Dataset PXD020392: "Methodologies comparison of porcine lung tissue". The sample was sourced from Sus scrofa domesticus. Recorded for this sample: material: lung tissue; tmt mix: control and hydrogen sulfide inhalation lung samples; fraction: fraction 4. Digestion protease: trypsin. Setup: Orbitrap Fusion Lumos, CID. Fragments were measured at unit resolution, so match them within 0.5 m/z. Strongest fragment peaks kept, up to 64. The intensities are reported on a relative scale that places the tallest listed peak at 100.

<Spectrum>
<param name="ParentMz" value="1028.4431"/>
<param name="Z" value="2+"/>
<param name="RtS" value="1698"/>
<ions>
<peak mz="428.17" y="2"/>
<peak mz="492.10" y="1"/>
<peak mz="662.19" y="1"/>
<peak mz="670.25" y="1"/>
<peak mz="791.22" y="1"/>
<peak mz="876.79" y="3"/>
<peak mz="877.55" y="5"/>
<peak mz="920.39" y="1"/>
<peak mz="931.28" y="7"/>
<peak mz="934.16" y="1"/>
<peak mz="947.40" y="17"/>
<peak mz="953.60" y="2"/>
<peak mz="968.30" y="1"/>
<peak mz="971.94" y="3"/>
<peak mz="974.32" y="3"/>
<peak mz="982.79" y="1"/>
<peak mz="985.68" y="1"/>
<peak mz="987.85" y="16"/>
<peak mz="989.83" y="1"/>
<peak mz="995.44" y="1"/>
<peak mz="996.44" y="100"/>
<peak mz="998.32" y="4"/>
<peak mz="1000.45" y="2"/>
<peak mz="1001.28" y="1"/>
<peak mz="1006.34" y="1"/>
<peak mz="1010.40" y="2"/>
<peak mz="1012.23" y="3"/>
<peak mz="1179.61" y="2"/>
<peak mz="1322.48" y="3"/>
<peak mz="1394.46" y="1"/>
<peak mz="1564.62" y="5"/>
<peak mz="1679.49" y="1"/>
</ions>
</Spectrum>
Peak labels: y10 at 1322.48, y12 at 1564.62
Possible sequences:
1. (+229.16)-M(+15.99)DLENC(+57.02)QEEEQETR (prob. 90%)
Modifications: a TMT 6/10/11-plex tag on the N-terminus, oxidation on M1 and carbamidomethylation on C6; Elemental formula: C77[13C]4H131N22[15N]O35S2; Precursor error: -0.4 ppm; Backbone bonds with an ion: 2 of 13